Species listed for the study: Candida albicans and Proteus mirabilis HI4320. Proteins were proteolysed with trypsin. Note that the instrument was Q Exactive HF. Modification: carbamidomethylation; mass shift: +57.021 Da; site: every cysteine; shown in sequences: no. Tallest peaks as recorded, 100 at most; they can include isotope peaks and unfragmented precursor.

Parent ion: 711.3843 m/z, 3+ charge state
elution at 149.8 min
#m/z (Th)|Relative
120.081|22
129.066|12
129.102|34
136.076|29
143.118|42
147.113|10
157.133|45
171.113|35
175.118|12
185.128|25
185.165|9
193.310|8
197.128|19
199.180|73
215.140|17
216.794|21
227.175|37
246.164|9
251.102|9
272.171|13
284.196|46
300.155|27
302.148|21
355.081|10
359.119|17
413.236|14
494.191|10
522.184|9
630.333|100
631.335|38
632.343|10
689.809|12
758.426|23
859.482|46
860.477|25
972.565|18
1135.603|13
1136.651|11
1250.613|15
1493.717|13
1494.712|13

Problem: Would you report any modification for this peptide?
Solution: No.

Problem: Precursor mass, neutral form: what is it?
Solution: The expression (m/z − 1.00728) × 3 evaluates to 2131.131 Da.

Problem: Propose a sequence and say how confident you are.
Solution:
#1 ILGLEIGADDYITKPFNPR 99%

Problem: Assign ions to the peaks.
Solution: imm(F) (120.081), int. GA (129.066), imm(Y) (136.076), int. LG-CO (143.118), int. LG (171.113), y1 (175.118), int. IT-H2O (197.128), a2 (199.180), int. IT (215.140), b2 (227.175), y2 (272.171), b3 (284.196), int. GLE (300.155), int. GADD (359.119), int. LGLE (413.236), y5 (630.333), y5 iso1 (631.335), y5 iso2 (632.343), y6 (758.426), y7 (859.482), y8 (972.565), y9 (1135.603), y13 (1493.717), y13 iso1 (1494.712)

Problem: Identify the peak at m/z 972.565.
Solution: Ion: y8. m/z: 972.565. Corresponds to the last 8 residues (ITKPFNPR), charge 1+.